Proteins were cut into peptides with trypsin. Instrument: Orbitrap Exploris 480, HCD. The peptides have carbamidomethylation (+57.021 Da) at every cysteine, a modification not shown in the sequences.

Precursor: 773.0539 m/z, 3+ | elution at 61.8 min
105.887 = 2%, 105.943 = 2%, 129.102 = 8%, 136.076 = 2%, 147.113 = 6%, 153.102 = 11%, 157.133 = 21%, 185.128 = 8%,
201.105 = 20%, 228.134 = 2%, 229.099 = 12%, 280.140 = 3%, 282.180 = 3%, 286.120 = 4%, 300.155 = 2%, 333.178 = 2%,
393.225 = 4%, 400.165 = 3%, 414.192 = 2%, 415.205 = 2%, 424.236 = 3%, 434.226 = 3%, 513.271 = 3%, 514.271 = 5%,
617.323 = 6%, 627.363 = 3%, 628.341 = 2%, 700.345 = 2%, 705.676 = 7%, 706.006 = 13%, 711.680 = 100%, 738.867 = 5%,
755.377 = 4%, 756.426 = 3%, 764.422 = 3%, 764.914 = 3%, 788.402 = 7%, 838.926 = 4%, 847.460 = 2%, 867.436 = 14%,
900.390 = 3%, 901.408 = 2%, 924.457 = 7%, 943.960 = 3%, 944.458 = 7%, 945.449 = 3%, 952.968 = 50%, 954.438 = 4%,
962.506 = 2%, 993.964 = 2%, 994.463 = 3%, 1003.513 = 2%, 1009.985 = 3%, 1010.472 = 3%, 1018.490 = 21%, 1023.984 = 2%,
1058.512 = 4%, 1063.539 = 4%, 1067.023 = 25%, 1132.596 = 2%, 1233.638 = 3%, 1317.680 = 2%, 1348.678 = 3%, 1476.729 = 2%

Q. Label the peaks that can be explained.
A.
147.11,y1
333.18,y3
434.23,y4
847.46,y8
424.24,y8^2+
1063.54,y10
1233.64,y12
617.32,y12^2+
1348.68,y13
1476.73,y14
738.87,y14^2+
788.40,y15^2+
838.93,y16^2+
867.44,y17^2+
924.46,y18^2+
952.97,y19^2+
1018.49,y20^2+
1067.02,y21^2+
711.68,y21^3+
185.13,b2
282.18,b3
129.10,y1-18
943.96,y19-18^2+
944.46,y19-17^2+
1009.99,y20-17^2+
1058.51,y21-17^2+
157.13,a2
201.11,int PM-28
228.13,int VQ
229.10,int PM
286.12,int PMG
400.17,int PMGN

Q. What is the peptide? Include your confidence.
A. ALPMGNGTVQDAVTDRSGITGEK
Probability correct: 0.99